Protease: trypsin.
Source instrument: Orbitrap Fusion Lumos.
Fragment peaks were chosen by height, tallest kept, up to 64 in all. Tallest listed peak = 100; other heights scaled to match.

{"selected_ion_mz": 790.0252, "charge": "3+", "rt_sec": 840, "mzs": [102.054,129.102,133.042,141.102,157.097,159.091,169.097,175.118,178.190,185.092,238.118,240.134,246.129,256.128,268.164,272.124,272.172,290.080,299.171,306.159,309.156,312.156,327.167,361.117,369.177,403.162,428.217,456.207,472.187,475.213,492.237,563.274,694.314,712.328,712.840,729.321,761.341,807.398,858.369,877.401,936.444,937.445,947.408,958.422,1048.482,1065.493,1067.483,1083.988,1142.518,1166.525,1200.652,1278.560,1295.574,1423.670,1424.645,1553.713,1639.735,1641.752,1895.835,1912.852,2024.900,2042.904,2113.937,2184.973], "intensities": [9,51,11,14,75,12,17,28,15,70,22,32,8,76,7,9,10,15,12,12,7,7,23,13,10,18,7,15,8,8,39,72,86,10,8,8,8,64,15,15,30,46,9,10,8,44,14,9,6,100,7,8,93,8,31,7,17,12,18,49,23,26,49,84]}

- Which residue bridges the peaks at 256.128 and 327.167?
  The interval measures 71.039 and matches alanine (A), residue mass 71.037.

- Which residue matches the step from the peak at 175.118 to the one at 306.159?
  The separation is 131.041, consistent with methionine (M) at residue mass 131.040.

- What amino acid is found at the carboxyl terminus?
  Arginine, R.

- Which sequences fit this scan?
  SPAAEC[Carbamidomethyl]LSEKETEELMAWMR
How sure: 99%

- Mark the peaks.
  y9 (1166.525), y10 (1295.574), y5 (694.314), b3 (256.128), a2 (157.097), y4 (563.274), b2 (185.092), y6 (807.398), y15 (1912.852), y3 (492.237), int(PAA) (240.134), y7 (936.444), y1 (175.118), b4 (327.167), b3-H2O (238.118), y15-NH3 (1895.835), int(EC[Carbamidomethyl]L) (403.162), y13 (1639.735), int(PA) (169.097), int(EC[Carbamidomethyl]) (290.080), b5 (456.207), int(PA-CO) (141.102), int(AEC[Carbamidomethyl]) (361.117), Imm-W (159.091), a4 (299.171), y2 (306.159), Imm-C(cam) (133.042), int(PAAE) (369.177), Imm-E (102.054), int(AAE) (272.124), y3-NH3 (475.213), y11 (1423.670), b7 (729.321), b4-H2O (309.156)